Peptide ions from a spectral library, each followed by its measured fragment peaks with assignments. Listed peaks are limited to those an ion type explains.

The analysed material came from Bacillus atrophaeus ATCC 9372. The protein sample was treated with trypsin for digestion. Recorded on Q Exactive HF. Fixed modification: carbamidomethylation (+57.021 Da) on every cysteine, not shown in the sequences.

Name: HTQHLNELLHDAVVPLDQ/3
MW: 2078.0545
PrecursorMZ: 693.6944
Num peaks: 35
147.076 35 y1
183.149 15 PL-CO internal
211.144 11 PL internal
239.113 9 b2
244.092 11 y2-H2O
245.075 17 y2-NH3
253.093 7 HD internal
262.103 57 y2
324.129 4 HDA internal
326.171 33 PLD internal
357.174 4 y3-H2O
423.197 6 HDAV internal
454.226 5 y4-H2O
472.240 52 y4
543.790 4 b9++
603.319 4 b10-H2O++
612.313 10 b10++
617.309 4 b5
660.822 11 b11-H2O++
661.324 13 b11-NH3++
669.831 45 b11++
696.341 16 b12-H2O++
696.841 19 b12-NH3++
705.348 100 b12++
731.874 5 y13++
732.380 6 y13++ isotope
745.880 10 b13-H2O++
746.374 13 b13-NH3++
754.883 63 b13++
795.408 8 b14-H2O++
804.419 30 b14++
852.936 6 b15++
973.481 11 b8
1068.562 5 b9-H2O
1086.563 27 b9
ID confidence: 0.99

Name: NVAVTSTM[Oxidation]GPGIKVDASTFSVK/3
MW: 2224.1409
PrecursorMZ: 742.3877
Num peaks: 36
171.112 7 VA internal
186.123 100 a2
197.092 5 b2-NH3
214.118 69 b2
246.181 8 y2
268.128 6 b3-NH3
285.155 49 b3
333.212 9 y3
384.225 9 b4
674.877 7 y13++
703.393 12 y14++
739.390 9 y7
744.899 5 y15-CH4SO++
745.405 5 y15-CH4SO++ isotope
776.897 6 y15++
777.406 6 y15++ isotope
795.432 5 y16-CH4SO++
827.422 8 y16++
827.930 9 y16++ isotope
838.946 15 y17-CH4SO++
854.431 6 y8
864.434 11 b18-H2O++
870.936 15 y17++
889.466 26 y18-CH4SO++
921.469 42 y18++
936.475 5 y9-NH3
939.001 16 y19-CH4SO++
953.483 9 y9
971.006 19 y19++
971.507 26 y19++ isotope
974.523 33 y20-CH4SO++
998.015 4 y20-NH3++
1006.520 44 y20++
1081.577 12 y10
1348.728 9 y13
1405.747 8 y14
ID confidence: 0.99

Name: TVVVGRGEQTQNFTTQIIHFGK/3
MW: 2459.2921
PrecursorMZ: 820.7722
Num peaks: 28
173.128 100 a2
201.123 67 b2
204.133 12 y2
285.132 11 HF internal
300.190 22 b3
351.202 25 y3
470.248 21 y4-H2O
488.259 39 y4
601.340 16 y5
635.322 12 b12++
708.862 14 b13++
714.427 12 y6
798.435 11 b8
842.472 15 y7
943.535 19 y8
1027.546 15 b10
1031.500 14 y18++
1044.574 43 y9
1072.525 13 y19-NH3++
1081.068 22 y19++
1121.584 7 y20-H2O++
1122.065 17 y20-NH3++
1130.601 40 y20++
1155.609 19 b11
1191.638 16 y10
1269.644 13 b12
1305.675 14 y11
1416.714 7 b13
ID confidence: 0.99